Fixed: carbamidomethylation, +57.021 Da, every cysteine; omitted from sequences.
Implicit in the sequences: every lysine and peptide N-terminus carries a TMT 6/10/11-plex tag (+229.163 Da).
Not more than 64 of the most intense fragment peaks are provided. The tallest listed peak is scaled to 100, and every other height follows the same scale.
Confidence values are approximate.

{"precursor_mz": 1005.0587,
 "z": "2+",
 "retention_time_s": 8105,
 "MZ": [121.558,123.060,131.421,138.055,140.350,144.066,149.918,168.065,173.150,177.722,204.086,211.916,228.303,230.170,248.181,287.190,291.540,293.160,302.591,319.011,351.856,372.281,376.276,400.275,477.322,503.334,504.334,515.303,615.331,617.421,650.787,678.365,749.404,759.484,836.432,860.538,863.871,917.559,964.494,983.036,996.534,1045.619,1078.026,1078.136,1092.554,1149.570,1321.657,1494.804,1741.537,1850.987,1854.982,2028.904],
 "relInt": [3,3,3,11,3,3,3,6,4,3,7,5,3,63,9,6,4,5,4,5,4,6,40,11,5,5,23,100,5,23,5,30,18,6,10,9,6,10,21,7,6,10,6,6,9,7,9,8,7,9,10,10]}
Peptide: GLDYASQQGTAALQK (confidence 99%)
Formula: C82[13C]8H147N21[15N]2O28 | Calculated monoisotopic mass: 2008.0995 Da | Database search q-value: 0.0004 | Species: Homo sapiens | Precursor neutral mass: 2008.103 Da | Residues whose order the peaks leave open: none
Peak identities: 376.276 y1, 504.334 y2, 617.421 y3, 759.484 y5, 860.538 y6, 917.559 y7, 1045.619 y8, 1494.804 y12, 287.190 b1, 400.275 b2, 515.303 b3, 678.365 b4, 749.404 b5, 836.432 b6, 964.494 b7, 1092.554 b8, 1149.570 b9, 1321.657 b11, 372.281 a2, 996.534 precursor-NH3++, 230.170 cleaved tag

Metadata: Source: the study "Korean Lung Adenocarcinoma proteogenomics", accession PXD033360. The sample was sourced from Homo sapiens. Conditions of this sample: material: lung tissue; clinical group: never-smoker lung adenocarcinoma without EGFR or ALK alteration; extract: tryptic peptides, high-pH reversed-phase fraction, global proteome; fraction: 22. Proteins were subjected to digestion with trypsin. The peptide ions were fragmented by HCD; the mass spectrometer was Q Exactive.